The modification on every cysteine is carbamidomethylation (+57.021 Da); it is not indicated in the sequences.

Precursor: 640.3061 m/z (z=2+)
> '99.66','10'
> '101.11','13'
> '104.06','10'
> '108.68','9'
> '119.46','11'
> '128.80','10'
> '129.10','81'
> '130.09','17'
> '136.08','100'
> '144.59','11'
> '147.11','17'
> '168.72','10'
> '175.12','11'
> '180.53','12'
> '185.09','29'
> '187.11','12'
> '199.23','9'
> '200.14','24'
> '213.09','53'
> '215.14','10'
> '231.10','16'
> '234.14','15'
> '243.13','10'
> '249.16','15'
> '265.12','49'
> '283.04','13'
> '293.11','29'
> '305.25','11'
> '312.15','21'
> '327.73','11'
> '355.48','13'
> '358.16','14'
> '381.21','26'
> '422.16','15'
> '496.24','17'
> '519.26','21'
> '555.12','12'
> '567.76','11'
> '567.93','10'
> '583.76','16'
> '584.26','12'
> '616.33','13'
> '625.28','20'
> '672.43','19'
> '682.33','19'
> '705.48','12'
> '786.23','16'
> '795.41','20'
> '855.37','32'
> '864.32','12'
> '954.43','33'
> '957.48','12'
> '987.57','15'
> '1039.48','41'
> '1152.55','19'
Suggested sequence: LPDVTEEDFSK
Certainty: 0.99
Other candidates: n/a
Calculated mass: 1278.5980 Da | Cleavages seen: 8 of 10 | From protein: Ketohexokinase (KHK, A0A671UQB6) | Protein positions: 119-129 | Order not shown by the fragments: P2-D3, T5-E6
Assigned peaks:
immonium K: 101.11
y1-H2O: 129.10
y1-NH3: 130.09
y1: 147.11
y2: 234.14
y3: 381.21
y4: 496.24
y10²⁺: 583.76
y5: 625.28
y7: 855.37
y8: 954.43
Probable co-eluting peptide: KLDELYGTWR/2 at m/z 640.84, with y1 175.12, y4 519.26, y5 682.33, y6 795.41, y8 1039.48

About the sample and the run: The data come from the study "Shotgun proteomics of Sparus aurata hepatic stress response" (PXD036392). Sample from Sparus aurata. Sample conditions: material: liver; trial: net handling; time: 45 days. Protease used: trypsin. Acquisition was done on Q Exactive.